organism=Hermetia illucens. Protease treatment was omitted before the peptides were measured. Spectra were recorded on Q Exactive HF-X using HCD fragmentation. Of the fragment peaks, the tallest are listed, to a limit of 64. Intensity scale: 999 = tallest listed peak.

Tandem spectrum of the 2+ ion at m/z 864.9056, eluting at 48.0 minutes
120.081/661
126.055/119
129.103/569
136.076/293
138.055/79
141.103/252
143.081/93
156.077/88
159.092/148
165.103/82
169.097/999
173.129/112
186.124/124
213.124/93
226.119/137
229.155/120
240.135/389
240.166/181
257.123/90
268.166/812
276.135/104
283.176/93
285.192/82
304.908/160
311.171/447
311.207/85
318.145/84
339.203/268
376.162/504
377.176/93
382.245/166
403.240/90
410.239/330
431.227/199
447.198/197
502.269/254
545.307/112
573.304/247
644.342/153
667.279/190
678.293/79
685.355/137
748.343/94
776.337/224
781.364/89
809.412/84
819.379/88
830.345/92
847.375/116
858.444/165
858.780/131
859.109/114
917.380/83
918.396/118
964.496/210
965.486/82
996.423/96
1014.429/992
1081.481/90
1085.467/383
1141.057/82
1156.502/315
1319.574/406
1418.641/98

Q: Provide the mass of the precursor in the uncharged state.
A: A neutral mass of 1727.797 Da follows from (m/z − 1.00728) × 2.

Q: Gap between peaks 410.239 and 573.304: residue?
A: Gap: 163.065 | Match: tyrosine (Y) | Residue mass: 163.063

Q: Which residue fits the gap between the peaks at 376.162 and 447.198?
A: They sit 71.036 apart, and that matches alanine (A) (residue mass 71.037).

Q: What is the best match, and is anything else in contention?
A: AAPAVYAAPSYGYAHGY, probability 0.99

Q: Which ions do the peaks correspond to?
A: 136.08 [immonium Y], 143.08 [b2], 240.14 [b3], 268.17 [internal PAV], 283.18 [a4], 311.17 [b4], 339.20 [internal APAV], 376.16 [y3], 382.25 [a5], 410.24 [b5], 431.23 [internal PAVY], 447.20 [y4], 502.27 [internal PAVYA], 545.31 [a6], 573.30 [b6], 644.34 [b7], 667.28 [y6], 830.35 [y7], 917.38 [y8], 996.42 [y9-H2O], 1014.43 [y9], 1085.47 [y10], 1156.50 [y11], 1319.57 [y12], 1418.64 [y13]

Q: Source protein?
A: Uncharacterized protein (HERILL_LOCUS4010, A0A7R8UHX2), residues 57 to 73.

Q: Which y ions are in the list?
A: y3, y4, y6, y7, y8, y9, y10, y11, y12 and y13.